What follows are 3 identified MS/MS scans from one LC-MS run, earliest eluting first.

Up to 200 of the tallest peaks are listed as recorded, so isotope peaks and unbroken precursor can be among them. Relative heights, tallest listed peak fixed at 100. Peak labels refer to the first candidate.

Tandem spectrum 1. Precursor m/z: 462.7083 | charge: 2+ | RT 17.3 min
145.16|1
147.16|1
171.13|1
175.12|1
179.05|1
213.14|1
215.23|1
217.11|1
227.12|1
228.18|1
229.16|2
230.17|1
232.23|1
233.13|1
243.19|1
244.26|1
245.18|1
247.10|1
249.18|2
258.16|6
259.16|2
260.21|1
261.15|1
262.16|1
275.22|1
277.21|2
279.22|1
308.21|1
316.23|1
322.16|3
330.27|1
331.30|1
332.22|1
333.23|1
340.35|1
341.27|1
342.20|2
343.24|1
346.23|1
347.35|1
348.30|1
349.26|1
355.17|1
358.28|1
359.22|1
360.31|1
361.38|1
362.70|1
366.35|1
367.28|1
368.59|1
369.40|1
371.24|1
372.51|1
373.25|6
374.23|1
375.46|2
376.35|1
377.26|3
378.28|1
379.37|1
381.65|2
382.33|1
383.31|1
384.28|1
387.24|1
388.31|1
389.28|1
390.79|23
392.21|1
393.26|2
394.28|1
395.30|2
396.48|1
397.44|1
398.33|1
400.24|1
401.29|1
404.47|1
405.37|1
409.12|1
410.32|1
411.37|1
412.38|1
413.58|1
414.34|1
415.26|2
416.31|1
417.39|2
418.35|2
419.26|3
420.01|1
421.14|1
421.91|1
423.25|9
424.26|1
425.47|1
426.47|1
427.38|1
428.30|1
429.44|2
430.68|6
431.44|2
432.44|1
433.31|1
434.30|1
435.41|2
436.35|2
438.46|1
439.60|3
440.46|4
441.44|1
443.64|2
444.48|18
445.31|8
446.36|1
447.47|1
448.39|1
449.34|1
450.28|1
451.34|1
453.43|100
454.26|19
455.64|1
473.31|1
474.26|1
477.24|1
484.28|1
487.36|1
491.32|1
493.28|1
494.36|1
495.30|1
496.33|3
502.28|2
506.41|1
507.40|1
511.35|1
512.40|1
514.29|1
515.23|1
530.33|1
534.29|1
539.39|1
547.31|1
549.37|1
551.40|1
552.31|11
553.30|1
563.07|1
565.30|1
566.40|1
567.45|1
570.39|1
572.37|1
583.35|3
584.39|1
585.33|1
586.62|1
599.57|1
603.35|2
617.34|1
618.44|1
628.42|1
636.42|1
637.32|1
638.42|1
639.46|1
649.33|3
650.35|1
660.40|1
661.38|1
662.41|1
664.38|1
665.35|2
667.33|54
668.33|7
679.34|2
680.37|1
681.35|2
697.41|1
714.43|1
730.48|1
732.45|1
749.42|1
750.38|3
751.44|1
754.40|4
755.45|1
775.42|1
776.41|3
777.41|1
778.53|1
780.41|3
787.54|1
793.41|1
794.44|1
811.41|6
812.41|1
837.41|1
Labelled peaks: [(322.16, "y2"), (423.25, "y3"), (552.31, "y4"), (667.33, "y5"), (780.41, "y6"), (390.79, "y6²⁺"), (419.26, "y7²⁺"), (258.16, "b3"), (373.25, "b4"), (502.28, "b5"), (750.38, "b7"), (649.33, "y5-H2O"), (453.43, "prec-H2O²⁺"), (374.23, "b4+i"), (424.26, "y3+i"), (553.30, "y4+i"), (650.35, "y5-H2O+i"), (668.33, "y5+i"), (751.44, "b7+i")]
Assignment: SGIDETM[+15.9949]R, probability 0.99
Matched intensity: 50% | Protein's organism: Clostridioides difficile | Neutral mass: 923.402 Da | Order not shown by the fragments: none

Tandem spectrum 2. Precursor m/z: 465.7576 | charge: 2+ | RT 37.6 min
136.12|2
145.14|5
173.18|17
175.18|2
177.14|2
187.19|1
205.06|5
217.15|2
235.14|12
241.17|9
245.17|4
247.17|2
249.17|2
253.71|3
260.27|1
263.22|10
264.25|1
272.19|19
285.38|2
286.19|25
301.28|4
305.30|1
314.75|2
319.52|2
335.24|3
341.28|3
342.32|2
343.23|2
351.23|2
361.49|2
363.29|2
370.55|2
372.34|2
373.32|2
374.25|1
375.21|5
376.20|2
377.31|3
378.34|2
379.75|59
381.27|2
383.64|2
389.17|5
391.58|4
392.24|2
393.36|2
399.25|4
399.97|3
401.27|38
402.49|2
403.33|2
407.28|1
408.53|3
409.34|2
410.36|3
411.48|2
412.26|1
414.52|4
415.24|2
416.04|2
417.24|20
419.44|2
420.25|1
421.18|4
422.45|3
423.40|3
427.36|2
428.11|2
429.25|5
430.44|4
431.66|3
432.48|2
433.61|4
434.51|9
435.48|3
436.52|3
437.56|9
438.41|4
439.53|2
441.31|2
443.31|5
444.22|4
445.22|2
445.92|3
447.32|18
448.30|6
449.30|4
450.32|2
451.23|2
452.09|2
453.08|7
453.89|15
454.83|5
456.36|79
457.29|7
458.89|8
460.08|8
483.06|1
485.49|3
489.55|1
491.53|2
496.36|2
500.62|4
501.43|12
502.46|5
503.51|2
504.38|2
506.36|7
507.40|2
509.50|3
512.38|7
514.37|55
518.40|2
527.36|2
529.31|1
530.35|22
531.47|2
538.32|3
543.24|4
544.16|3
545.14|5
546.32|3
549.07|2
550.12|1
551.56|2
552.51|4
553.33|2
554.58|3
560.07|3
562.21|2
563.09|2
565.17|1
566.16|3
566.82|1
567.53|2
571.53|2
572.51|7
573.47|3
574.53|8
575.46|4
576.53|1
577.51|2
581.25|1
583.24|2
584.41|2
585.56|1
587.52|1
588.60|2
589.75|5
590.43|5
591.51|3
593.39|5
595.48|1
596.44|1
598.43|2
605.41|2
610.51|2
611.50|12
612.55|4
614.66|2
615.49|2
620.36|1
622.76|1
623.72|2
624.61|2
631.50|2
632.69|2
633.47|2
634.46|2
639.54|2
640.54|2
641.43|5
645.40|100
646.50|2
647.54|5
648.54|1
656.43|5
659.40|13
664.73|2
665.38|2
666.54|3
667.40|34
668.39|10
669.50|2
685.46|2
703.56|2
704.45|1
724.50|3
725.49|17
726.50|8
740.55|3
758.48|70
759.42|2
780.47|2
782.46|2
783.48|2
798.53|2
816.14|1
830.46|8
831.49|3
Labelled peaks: [(272.19, "y2"), (401.27, "y3"), (514.37, "y4"), (645.40, "y5"), (758.48, "y6"), (379.75, "y6²⁺"), (173.18, "b2"), (286.19, "b3"), (417.24, "b4"), (530.35, "b5"), (659.40, "b6"), (399.25, "b4-H2O"), (512.38, "b5-H2O"), (641.43, "b6-H2O"), (145.14, "a2"), (456.36, "prec-H2O²⁺"), (531.47, "b5+i"), (646.50, "y5+i"), (759.42, "y6+i")]
Assignment: TAIMLEPR, probability 0.99
Matched intensity: 46% | Protein's organism: Clostridioides difficile | Neutral mass: 929.501 Da | Order not shown by the fragments: T1-A2, P7-R8

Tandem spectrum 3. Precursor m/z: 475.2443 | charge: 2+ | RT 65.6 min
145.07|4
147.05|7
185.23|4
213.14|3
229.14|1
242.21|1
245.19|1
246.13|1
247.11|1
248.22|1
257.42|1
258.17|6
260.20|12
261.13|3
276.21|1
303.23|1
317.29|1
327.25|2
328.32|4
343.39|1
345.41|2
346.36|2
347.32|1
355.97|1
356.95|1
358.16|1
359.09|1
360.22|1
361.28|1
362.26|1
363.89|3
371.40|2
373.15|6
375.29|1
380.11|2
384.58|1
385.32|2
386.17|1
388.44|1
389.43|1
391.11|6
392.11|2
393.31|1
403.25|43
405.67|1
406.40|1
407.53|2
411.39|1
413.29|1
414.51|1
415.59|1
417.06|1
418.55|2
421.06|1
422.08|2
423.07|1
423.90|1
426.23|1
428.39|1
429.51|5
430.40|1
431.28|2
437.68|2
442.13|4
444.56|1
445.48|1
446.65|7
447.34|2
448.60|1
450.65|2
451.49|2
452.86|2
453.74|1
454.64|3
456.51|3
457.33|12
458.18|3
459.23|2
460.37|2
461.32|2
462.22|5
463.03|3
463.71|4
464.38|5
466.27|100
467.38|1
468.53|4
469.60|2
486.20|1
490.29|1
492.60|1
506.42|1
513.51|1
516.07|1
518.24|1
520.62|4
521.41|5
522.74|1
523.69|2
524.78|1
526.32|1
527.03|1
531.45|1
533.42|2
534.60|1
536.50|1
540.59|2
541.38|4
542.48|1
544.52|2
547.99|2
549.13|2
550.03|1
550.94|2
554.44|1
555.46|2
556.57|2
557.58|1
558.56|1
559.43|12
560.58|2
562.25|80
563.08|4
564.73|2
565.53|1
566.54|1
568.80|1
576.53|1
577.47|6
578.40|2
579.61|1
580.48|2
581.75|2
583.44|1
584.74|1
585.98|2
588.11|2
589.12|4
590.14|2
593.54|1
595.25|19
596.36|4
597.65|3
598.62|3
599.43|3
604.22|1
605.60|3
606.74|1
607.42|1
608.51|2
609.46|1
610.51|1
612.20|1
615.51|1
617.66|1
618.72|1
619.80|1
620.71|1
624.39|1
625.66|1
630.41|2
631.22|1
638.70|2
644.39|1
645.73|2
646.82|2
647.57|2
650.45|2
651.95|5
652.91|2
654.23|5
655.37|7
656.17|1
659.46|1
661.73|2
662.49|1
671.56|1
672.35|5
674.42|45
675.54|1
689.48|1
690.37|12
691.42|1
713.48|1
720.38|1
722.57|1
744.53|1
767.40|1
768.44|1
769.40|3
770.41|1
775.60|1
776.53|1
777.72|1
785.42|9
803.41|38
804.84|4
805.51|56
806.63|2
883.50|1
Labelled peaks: [(147.05, "y1"), (260.20, "y2"), (559.43, "y4"), (674.42, "y5"), (805.51, "y6"), (403.25, "y6²⁺"), (145.07, "b2"), (391.11, "b4"), (690.37, "b6"), (803.41, "b7"), (541.38, "y4-H2O"), (258.17, "b3-H2O"), (373.15, "b4-H2O"), (672.35, "b6-H2O"), (785.42, "b7-H2O"), (466.27, "prec-H2O²⁺"), (392.11, "b4+i"), (542.48, "y4-H2O+i"), (560.58, "y4+i"), (675.54, "y5+i"), (691.42, "b6+i"), (806.63, "y6+i")]
Assignment: GSMDWLLK, probability 0.99
Matched intensity: 47% | Protein's organism: Clostridioides difficile | Neutral mass: 948.474 Da | Order not shown by the fragments: G1-S2, W5-L6

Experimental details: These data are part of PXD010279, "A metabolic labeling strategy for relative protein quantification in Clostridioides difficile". The biological source of the sample is Clostridioides difficile 630. The study establishes 15N metabolic labeling for relative protein quantification in Clostridioides difficile 630Δerm. Cytosolic proteomes of cells grown in complex medium (BHI) and two minimal media (CDMM, CDCM), harvested in late exponential and early stationary phase in biological triplicates, were spiked with a 15N-labelled heavy standard and compared with label-free quantification (NSAF, LFQ). Enzyme: trypsin. Mass spectrometer LTQ Orbitrap Velos, fragmentation CID. Expect fragment mass errors of up to 0.5 m/z.